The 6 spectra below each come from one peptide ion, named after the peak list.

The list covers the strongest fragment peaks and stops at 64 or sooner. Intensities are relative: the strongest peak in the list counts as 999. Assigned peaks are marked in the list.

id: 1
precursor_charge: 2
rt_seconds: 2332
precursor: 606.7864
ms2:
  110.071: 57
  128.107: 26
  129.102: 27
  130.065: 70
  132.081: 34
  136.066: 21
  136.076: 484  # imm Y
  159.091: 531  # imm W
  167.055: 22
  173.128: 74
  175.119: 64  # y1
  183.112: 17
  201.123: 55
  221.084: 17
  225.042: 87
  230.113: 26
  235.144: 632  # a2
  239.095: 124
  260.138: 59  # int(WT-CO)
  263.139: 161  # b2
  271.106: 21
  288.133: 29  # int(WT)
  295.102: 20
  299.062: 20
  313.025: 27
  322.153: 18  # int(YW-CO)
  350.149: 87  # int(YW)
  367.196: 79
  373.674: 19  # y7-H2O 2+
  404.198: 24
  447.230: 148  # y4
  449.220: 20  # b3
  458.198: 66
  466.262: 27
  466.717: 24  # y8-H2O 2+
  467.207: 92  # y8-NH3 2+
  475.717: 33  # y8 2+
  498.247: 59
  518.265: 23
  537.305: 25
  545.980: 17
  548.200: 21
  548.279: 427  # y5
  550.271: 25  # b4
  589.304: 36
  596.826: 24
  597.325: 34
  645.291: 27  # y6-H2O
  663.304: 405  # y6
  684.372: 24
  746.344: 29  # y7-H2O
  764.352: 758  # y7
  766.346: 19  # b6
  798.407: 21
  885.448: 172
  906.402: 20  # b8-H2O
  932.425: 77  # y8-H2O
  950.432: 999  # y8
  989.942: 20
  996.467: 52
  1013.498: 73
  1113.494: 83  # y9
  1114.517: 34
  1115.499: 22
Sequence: VYWTDTGTNR
Certainty: near certain
Mods: none
Calculated mass: 1211.5571 Da

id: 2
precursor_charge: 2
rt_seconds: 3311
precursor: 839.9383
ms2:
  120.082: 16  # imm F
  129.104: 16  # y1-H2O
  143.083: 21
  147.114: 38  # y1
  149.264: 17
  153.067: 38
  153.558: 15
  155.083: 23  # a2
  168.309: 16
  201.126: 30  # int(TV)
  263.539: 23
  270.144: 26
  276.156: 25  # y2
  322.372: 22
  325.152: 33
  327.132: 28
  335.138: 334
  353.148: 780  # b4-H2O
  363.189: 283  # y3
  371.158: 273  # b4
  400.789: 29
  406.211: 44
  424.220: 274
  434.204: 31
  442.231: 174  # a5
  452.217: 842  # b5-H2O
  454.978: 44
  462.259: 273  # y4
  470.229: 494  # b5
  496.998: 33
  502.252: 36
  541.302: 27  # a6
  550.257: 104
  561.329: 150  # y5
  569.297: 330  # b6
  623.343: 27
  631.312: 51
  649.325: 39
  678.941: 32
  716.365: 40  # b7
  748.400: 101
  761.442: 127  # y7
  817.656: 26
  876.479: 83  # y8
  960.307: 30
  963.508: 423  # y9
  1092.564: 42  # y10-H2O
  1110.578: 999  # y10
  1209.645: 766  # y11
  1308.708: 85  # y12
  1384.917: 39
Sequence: [Gln->pyro-Glu]-QASTVVFSDTVVVSEK
Certainty: near certain
Mods: cyclisation to pyroglutamate on the N-terminus
Calculated mass: 1677.8461 Da

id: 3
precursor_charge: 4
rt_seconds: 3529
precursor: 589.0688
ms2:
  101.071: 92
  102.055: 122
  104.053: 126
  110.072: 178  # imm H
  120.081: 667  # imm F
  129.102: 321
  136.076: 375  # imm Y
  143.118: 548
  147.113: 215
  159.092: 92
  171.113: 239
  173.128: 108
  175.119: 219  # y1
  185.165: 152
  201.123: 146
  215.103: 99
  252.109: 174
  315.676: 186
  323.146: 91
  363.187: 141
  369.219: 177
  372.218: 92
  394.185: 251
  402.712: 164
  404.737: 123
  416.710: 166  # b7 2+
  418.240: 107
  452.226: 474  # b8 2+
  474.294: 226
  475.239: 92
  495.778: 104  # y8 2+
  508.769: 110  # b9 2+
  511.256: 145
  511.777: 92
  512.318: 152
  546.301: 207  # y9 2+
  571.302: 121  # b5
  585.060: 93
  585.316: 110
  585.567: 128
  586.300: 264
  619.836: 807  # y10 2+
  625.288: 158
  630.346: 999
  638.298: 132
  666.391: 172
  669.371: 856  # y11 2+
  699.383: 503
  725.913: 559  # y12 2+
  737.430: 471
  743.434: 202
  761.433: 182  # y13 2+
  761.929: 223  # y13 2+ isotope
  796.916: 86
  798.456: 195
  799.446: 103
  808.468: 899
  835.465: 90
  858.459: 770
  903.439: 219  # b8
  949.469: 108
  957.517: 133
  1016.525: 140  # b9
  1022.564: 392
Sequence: KGTHFNFAIVFTDVKRPGYR
Certainty: very likely
Mods: none
Calculated mass: 2352.2491 Da

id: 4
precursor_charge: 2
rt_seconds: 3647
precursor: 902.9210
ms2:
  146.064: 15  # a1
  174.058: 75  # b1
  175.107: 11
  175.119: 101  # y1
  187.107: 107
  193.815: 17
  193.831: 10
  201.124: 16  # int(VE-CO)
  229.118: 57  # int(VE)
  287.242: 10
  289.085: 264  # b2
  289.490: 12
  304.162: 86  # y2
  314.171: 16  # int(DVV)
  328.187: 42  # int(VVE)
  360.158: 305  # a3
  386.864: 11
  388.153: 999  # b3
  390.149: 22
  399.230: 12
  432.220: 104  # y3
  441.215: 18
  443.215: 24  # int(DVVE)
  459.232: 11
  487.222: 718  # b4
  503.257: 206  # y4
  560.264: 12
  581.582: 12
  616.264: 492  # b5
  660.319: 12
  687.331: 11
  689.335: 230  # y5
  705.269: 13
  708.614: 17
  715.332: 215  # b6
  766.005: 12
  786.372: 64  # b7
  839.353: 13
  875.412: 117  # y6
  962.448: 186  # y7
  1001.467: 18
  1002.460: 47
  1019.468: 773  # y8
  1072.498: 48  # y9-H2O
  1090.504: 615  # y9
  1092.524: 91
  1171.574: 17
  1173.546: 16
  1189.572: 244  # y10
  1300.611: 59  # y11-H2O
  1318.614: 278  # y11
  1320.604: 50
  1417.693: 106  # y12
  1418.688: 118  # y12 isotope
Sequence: [Acetyl]-MDVVEVAGSWWAQER
Certainty: near certain
Mods: acetylation on the N-terminus
Calculated mass: 1803.8250 Da

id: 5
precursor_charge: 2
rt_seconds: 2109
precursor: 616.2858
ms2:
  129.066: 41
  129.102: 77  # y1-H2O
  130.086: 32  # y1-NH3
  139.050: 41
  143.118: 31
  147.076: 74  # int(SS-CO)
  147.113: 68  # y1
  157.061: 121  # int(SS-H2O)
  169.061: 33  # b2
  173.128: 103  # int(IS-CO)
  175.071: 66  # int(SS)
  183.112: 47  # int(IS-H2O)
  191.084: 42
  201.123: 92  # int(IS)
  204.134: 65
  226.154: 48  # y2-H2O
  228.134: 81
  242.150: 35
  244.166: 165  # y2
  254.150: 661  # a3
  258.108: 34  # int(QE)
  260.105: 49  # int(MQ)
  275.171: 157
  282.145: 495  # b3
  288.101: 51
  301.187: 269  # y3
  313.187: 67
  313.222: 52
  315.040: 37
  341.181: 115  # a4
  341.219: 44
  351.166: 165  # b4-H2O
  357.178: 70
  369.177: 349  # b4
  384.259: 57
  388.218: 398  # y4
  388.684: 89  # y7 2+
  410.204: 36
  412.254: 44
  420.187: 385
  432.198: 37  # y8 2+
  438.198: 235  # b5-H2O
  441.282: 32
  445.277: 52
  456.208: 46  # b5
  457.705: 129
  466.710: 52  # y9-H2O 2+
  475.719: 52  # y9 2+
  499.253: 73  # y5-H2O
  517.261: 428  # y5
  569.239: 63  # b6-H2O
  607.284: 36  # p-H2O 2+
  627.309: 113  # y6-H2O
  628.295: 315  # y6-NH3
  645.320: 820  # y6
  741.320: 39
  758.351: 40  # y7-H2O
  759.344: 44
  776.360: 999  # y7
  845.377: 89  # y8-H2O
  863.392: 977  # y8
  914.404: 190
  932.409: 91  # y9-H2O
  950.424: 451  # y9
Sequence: [Gln->pyro-Glu]-QGISSMQESGPK
Certainty: near certain
Mods: cyclisation to pyroglutamate on the N-terminus
Calculated mass: 1230.5551 Da

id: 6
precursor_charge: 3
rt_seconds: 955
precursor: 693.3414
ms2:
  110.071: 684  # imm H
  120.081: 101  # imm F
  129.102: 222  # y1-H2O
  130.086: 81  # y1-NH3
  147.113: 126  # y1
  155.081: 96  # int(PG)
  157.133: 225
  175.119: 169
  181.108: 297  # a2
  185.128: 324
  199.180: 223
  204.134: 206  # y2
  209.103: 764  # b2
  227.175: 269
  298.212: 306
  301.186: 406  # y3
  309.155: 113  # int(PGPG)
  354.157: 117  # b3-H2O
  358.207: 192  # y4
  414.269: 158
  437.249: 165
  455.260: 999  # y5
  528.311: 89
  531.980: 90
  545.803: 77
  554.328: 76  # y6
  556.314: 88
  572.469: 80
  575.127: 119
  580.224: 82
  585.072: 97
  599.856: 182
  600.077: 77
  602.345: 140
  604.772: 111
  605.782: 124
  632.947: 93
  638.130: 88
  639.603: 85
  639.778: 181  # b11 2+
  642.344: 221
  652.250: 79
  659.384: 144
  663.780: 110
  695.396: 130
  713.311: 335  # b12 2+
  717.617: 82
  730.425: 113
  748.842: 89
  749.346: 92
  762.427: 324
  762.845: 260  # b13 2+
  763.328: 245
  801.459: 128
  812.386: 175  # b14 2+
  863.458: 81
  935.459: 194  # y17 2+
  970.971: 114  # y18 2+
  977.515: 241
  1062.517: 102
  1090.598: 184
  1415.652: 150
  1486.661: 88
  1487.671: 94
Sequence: HAYGDQYRATDFVVPGPGK
Certainty: near certain
Mods: none
Calculated mass: 2077.0017 Da

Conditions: Sample: Homo sapiens. The enzyme used for digestion was trypsin. Which fragmentation method? HCD.